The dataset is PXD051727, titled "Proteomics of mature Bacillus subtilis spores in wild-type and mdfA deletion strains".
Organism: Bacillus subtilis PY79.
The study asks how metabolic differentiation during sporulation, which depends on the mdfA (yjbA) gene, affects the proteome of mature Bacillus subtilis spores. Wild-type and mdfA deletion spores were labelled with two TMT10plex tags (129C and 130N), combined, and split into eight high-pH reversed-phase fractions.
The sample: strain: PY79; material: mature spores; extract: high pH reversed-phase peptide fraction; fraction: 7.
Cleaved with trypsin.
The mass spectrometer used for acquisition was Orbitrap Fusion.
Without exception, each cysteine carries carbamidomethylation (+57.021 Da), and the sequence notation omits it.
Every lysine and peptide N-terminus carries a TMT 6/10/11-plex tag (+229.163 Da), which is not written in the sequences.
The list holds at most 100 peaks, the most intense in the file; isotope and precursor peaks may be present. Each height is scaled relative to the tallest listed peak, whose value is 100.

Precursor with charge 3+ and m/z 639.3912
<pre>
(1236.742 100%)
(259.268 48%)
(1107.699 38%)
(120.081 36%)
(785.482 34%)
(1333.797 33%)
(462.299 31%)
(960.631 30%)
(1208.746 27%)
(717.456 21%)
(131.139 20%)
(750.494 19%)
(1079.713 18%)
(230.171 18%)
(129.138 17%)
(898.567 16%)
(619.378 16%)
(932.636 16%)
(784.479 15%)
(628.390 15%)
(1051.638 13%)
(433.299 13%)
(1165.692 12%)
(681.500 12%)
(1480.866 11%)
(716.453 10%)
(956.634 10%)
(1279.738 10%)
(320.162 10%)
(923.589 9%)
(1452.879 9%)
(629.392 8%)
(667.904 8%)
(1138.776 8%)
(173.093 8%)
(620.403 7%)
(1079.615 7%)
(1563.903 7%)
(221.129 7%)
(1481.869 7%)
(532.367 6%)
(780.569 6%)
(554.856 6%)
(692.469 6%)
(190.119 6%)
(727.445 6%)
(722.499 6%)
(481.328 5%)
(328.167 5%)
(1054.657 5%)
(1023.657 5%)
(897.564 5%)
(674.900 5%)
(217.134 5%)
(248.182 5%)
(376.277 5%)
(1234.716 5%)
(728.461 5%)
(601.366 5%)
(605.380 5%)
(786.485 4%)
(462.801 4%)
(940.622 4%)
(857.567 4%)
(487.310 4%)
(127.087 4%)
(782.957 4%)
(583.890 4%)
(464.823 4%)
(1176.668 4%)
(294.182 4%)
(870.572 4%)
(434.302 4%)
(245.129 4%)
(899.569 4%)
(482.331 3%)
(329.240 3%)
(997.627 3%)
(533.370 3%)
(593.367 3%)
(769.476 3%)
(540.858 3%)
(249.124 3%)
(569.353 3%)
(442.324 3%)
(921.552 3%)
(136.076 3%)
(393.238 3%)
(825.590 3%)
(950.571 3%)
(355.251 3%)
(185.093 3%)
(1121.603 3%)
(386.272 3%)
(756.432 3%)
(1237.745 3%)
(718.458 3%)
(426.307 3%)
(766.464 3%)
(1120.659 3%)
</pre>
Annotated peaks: 376.277 y1 +K; 433.299 y2 +G; 532.367 y3 +V; 716.453 y5 +PS; 329.240 b1 +V; 442.324 b2 +L; 628.390 b4 +AD; 784.479 b6 +VG; 897.564 b7 +L; 766.464 b6-H2O; 120.081 imm. F; 230.171 tag ion; 129.138 reporter; 131.139 reporter; 434.302 y2 isotope; 533.370 y3 isotope; 629.392 b4 isotope
Peptide matches:
1. VLADVGLVGFPSVGK (0.90)
Modified residues: only the fixed ones | Elemental formula: C84[13C]8H152N18[15N]2O23 | Monoisotopic mass: 1915.1548 Da | Precursor mass error: -1.6 ppm | Protein's organism: Bacillus subtilis | Neutral mass: 1915.152 Da | Order not shown by the fragments: A3-D4, V5-G6, V8-F10, P11-S12